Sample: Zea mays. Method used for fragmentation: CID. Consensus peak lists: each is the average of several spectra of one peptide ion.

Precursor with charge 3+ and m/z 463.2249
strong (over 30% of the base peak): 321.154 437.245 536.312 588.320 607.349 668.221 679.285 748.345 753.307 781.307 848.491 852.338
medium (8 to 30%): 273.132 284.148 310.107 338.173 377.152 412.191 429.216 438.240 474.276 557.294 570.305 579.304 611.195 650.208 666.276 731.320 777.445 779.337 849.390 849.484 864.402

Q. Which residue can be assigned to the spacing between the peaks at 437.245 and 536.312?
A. The step is 99.067; valine (V) has residue mass 99.068 and matches it.

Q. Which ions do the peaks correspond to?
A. int DGH 310.107, y2-NH3+ 321.154, y2+ 338.173, y3+ 437.245, y4+ 536.312, y11-H2O++ 570.305, y11++ 579.304, y5+ 607.349, b6+ 611.195, b7-H2O+ 650.208, b7+ 668.221, a8+ 753.307, y7+ 777.445, b8+ 781.307, y8+ 848.491, y8+ isotope 849.484, b9+ 852.338

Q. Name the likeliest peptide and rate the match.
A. DDDGHAGIAVVYR (almost certain)

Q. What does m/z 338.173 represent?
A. m/z 338.173 is due to y2+, that is, the last 2 residues (YR), charge 1+.